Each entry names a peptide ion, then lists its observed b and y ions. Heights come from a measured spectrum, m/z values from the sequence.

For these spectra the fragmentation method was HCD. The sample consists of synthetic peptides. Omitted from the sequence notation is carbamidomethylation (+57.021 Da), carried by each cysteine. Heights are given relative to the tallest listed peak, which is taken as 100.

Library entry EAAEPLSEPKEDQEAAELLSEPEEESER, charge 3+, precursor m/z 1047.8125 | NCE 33
* 175.119 [18] <y1+>
* 201.087 [31] <b2+>
* 272.124 [17] <b3+>
* 391.194 [6] <y3+>
* 401.167 [12] <b4+>
* 438.191 [3] <y7++>
* 520.236 [7] <y4+>
* 611.304 [3] <b6+>
* 649.279 [10] <y5+>
* 698.336 [5] <b7+>
* 712.831 [14] <b13++>
* 812.870 [4] <b15++>
* 827.378 [6] <b8+>
* 848.389 [7] <b16++>
* 875.374 [100] <y7+>
* 912.910 [8] <b17++>
* 1004.417 [29] <y8+>
* 1091.449 [93] <y9+>
* 1158.030 [5] <y20++>
* 1204.533 [42] <y10+>
* 1296.595 [7] <b12+>
* 1317.617 [18] <y11+>
* 1371.135 [7] <y24++>
* 1424.654 [14] <b13+>
* 1446.659 [6] <y12+>
* 1517.697 [7] <y13+>

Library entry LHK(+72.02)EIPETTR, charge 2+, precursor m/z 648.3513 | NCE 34
* 175.119 [9] <y1+>
* 251.150 [55] <b2+>
* 276.167 [1] <y2+>
* 377.214 [6] <y3+>
* 451.266 [23] <b3+>
* 506.257 [1] <y4+>
* 523.280 [1] <y8++>
* 580.309 [17] <b4+>
* 591.809 [49] <y9++>
* 603.310 [38] <y5+>
* 693.393 [5] <b5+>
* 716.394 [19] <y6+>
* 845.436 [46] <y7+>
* 1045.552 [100] <y8+>
* 1182.611 [2] <y9+>

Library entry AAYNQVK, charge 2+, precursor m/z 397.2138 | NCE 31
* 143.081 [100] <b2+>
* 147.113 [59] <y1+>
* 246.181 [6] <y2+>
* 326.177 [12] <y5++>
* 361.695 [4] <y6++>
* 374.240 [7] <y3+>
* 488.283 [33] <y4+>
* 548.246 [2] <b5+>
* 647.315 [6] <b6+>
* 651.346 [82] <y5+>
* 722.383 [27] <y6+>

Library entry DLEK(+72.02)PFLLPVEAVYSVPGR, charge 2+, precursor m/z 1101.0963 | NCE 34
* 175.119 [6] <y1+>
* 229.118 [12] <b2+>
* 329.193 [21] <y3+>
* 358.161 [8] <b3+>
* 428.262 [7] <y4+>
* 515.294 [5] <y5+>
* 558.277 [4] <b4+>
* 678.357 [9] <y6+>
* 777.425 [3] <y7+>
* 848.462 [10] <y8+>
* 915.482 [3] <b7+>
* 977.505 [4] <y9+>
* 1173.626 [100] <y11+>
* 1286.710 [28] <y12+>
* 1399.794 [8] <y13+>
* 1546.863 [6] <y14+>
* 1643.916 [68] <y15+>

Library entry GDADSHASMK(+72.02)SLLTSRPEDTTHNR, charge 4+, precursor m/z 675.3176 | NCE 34
* 173.056 [4] <b2+>
* 175.119 [42] <y1+>
* 244.093 [4] <b3+>
* 289.162 [3] <y2+>
* 314.662 [3] <y5++>
* 476.239 [3] <y12+++>
* 536.722 [5] <b10++>
* 580.238 [3] <b11++>
* 583.211 [5] <b6+>
* 606.789 [13] <y10++>
* 628.316 [17] <y5+>
* 654.248 [12] <b7+>
* 657.313 [76] <y11++>
* 713.855 [100] <y12++>
* 741.280 [11] <b8+>
* 743.343 [3] <y6+>
* 770.397 [38] <y13++>
* 813.913 [78] <y14++>
* 819.059 [3] <y21+++>
* 842.738 [9] <y22+++>
* 872.320 [13] <b9+>
* 913.971 [10] <y15++>
* 969.438 [13] <y8+>
* 979.492 [3] <y16++>
* 1023.008 [6] <y17++>
* 1058.526 [6] <y18++>
* 1072.436 [8] <b10+>
* 1159.468 [12] <b11+>
* 1272.552 [3] <b12+>

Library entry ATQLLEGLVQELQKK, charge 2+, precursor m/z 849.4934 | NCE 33
* 147.113 [4] <y1+>
* 173.092 [1] <b2+>
* 301.151 [100] <b3+>
* 414.235 [29] <b4+>
* 527.319 [1] <b5+>
* 656.361 [1] <b6+>
* 713.383 [3] <b7+>
* 773.452 [1] <y6+>
* 925.535 [1] <b9+>
* 1284.752 [34] <y11+>
* 1397.836 [8] <y12+>

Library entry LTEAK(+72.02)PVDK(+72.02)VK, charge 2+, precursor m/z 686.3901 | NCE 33
* 147.113 [3] <y1+>
* 215.139 [9] <b2+>
* 246.181 [2] <y2+>
* 344.182 [4] <b3+>
* 379.226 [3] <y6++>
* 415.219 [8] <b4+>
* 446.297 [8] <y3+>
* 479.284 [4] <y7++>
* 514.803 [1] <y8++>
* 561.324 [9] <y4+>
* 615.335 [2] <b5+>
* 660.393 [3] <y5+>
* 712.388 [1] <b6+>
* 757.445 [100] <y6+>
* 811.456 [2] <b7+>
* 957.562 [16] <y7+>
* 1028.599 [14] <y8+>
* 1157.641 [10] <y9+>
* 1258.689 [3] <y10+>

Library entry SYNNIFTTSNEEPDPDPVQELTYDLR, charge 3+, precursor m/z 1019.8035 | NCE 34
* 175.119 [100] <y1+>
* 288.203 [89] <y2+>
* 479.188 [26] <b4+>
* 667.341 [34] <y5+>
* 780.425 [26] <y6+>
* 909.468 [29] <y7+>
* 1037.526 [42] <y8+>
* 1233.647 [76] <y10+>
* 1445.727 [34] <y12+>

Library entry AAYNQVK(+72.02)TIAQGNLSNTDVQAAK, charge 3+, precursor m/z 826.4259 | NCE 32
* 143.081 [14] <b2+>
* 145.097 [1] <y3++>
* 147.113 [18] <y1+>
* 218.150 [18] <y2+>
* 289.187 [22] <y3+>
* 306.145 [15] <b3+>
* 316.174 [1] <y6++>
* 417.246 [30] <y4+>
* 420.188 [18] <b4+>
* 424.219 [8] <b7++>
* 474.743 [14] <b8++>
* 516.314 [25] <y5+>
* 523.777 [2] <y10++>
* 548.246 [26] <b5+>
* 566.803 [2] <b10++>
* 580.799 [2] <y11++>
* 609.310 [1] <y12++>
* 631.341 [15] <y6+>
* 647.315 [25] <b6+>
* 659.344 [3] <b12++>
* 673.339 [1] <y13++>
* 708.857 [1] <y14++>
* 732.389 [27] <y7+>
* 765.400 [1] <y15++>
* 772.907 [1] <b14++>
* 816.423 [1] <b15++>
* 846.432 [50] <y8+>
* 847.431 [20] <b7+>
* 933.464 [100] <y9+>
* 948.479 [12] <b8+>
* 965.516 [1] <y18++>
* 981.482 [1] <b18++>
* 1029.545 [2] <y19++>
* 1046.548 [22] <y10+>
* 1061.563 [7] <b9+>
* 1086.566 [1] <y20++>
* 1132.600 [3] <b10+>
* 1160.591 [8] <y11+>
* 1217.612 [32] <y12+>
* 1260.658 [1] <b11+>
* 1317.680 [1] <b12+>
* 1345.671 [5] <y13+>
* 1416.708 [2] <y14+>
* 1431.723 [2] <b13+>
* 1529.792 [3] <y15+>

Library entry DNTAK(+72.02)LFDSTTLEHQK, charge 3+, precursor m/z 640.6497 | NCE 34
* 147.113 [40] <y1+>
* 230.077 [76] <b2+>
* 271.140 [5] <y4++>
* 275.171 [25] <y2+>
* 327.682 [7] <y5++>
* 331.125 [29] <b3+>
* 378.206 [12] <y6++>
* 402.162 [9] <b4+>
* 412.230 [81] <y3+>
* 428.730 [12] <y7++>
* 472.246 [9] <y8++>
* 529.759 [12] <y9++>
* 541.273 [61] <y4+>
* 602.278 [7] <b5+>
* 603.293 [19] <y10++>
* 654.357 [57] <y5+>
* 659.836 [14] <y11++>
* 755.405 [76] <y6+>
* 759.894 [22] <y12++>
* 795.412 [9] <y13++>
* 856.452 [36] <y7+>
* 943.484 [64] <y8+>
* 1058.511 [77] <y9+>
* 1205.580 [100] <y10+>
* 1318.664 [56] <y11+>

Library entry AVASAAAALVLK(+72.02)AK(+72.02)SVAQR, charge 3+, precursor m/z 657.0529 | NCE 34
* 171.113 [44] <b2+>
* 175.119 [31] <y1+>
* 242.150 [13] <b3+>
* 303.178 [15] <y2+>
* 329.182 [6] <b4+>
* 374.215 [35] <y3+>
* 380.719 [4] <y6++>
* 400.219 [18] <b5+>
* 471.256 [7] <b6+>
* 473.283 [18] <y4+>
* 516.296 [7] <y8++>
* 542.293 [13] <b7+>
* 560.315 [68] <y5+>
* 572.838 [2] <y9++>
* 613.330 [17] <b8+>
* 726.414 [14] <b9+>
* 760.431 [53] <y6+>
* 825.483 [9] <b10+>
* 831.468 [100] <y7+>
* 938.567 [4] <b11+>
* 1031.584 [61] <y8+>
* 1144.668 [58] <y9+>
* 1243.737 [25] <y10+>
* 1356.821 [11] <y11+>
* 1427.858 [7] <y12+>
* 1498.895 [4] <y13+>

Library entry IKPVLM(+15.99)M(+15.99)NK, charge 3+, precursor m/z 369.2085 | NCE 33
* 147.113 [42] <y1+>
* 204.599 [3] <y3++>
* 242.186 [19] <b2+>
* 261.156 [89] <y2+>
* 339.239 [6] <b3+>
* 408.191 [100] <y3+>
* 432.720 [30] <y7++>
* 438.307 [38] <b4+>
* 496.767 [11] <y8++>
* 555.227 [68] <y4+>
* 668.311 [57] <y5+>
* 767.379 [25] <y6+>
* 864.432 [35] <y7+>